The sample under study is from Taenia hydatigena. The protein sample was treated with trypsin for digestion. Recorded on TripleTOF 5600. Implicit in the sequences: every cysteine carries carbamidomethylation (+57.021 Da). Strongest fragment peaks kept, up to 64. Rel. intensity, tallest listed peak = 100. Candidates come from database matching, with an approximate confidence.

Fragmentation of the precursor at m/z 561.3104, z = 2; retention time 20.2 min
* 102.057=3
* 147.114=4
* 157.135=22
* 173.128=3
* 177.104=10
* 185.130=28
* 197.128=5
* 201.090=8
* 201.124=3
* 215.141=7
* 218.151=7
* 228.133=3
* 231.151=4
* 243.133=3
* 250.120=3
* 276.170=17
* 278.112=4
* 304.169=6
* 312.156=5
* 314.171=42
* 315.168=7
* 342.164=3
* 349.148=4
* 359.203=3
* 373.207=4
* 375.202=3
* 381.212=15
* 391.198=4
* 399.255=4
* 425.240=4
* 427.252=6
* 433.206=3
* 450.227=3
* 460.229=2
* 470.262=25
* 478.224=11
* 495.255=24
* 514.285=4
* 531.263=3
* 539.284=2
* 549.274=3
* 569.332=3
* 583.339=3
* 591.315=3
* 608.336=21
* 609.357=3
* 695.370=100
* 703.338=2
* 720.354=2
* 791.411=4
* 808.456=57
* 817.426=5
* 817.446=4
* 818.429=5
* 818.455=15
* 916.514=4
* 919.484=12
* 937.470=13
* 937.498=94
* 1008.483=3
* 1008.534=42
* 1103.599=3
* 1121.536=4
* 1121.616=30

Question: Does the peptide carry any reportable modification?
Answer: Modifications to report: none.

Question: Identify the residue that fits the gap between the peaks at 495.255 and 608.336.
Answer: A residue mass of 113.084, that of leucine or isoleucine (L/I), matches the observed gap of 113.081.

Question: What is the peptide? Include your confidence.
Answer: LAEISLNYAK (prob. 0.99)

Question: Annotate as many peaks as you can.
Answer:
147.11,y1
218.15,y2
381.21,y3
495.26,y4
608.34,y5
695.37,y6
808.46,y7
937.50,y8
1008.53,y9
185.13,b2
314.17,b3
427.25,b4
514.29,b5
201.12,y2-NH3
478.22,y4-NH3
591.32,y5-NH3
919.48,y8-H2O
609.36,b6-H2O
157.14,a2
1121.62,prec
228.13,LN internal
243.13,EI internal
250.12,NY-CO internal
278.11,NY internal
315.17,SLN internal
349.15,NYA internal
391.20,LNY internal

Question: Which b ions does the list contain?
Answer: b2, b3, b4 and b5.

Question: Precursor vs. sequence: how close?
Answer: Calculated m/z: 561.3137; error: -5.9 ppm.

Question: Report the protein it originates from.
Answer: Delta-aminolevulinic acid dehydratase (A0A0R3WEX9, Taenia asiatica), residues 144 to 153 (other genes whose proteins hold it: 1).

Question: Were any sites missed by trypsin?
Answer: The peptide contains none.